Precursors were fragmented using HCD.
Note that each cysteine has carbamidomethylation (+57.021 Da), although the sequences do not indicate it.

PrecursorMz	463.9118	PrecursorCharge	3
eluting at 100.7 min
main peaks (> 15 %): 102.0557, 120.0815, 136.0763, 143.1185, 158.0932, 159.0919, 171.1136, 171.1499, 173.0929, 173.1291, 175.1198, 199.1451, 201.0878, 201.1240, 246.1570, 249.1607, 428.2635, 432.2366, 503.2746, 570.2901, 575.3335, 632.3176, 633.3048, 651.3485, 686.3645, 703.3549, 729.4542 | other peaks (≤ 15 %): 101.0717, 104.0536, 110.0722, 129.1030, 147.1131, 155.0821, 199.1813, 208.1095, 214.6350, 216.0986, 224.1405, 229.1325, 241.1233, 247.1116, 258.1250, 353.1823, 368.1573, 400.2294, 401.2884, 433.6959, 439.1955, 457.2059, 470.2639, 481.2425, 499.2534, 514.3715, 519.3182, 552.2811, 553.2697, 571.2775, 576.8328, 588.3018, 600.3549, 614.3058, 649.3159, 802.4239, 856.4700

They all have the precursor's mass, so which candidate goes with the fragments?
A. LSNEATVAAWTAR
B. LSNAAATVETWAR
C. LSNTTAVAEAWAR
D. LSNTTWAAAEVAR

Choose C, LSNTTAVAEAWAR. Matched b and y ions per candidate: 3 for A, 4 for B, 9 for C and 4 for D.

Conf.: confident, 99%
Peak identities:
ion	m/z
y4	503.2746
y6	703.3549
y5	632.3176
y1	175.1198
y3	432.2366
internal AV-CO	143.1185
y2	246.1570
internal AE	201.0878
immonium E	102.0557
immonium W	159.0919
internal TA	173.0929
b6-H2O	570.2901
internal AV	171.1136
y1-NH3	158.0932
a2	173.1291
b2	201.1240
b6-NH3	571.2775
b6	588.3018
y7	802.4239
y5-H2O	614.3058
internal NT	216.0986
internal TA-H2O	155.0821
internal AW	258.1250
y2-NH3	229.1325
b5-H2O	499.2534
y3-NH3(2+)	208.1095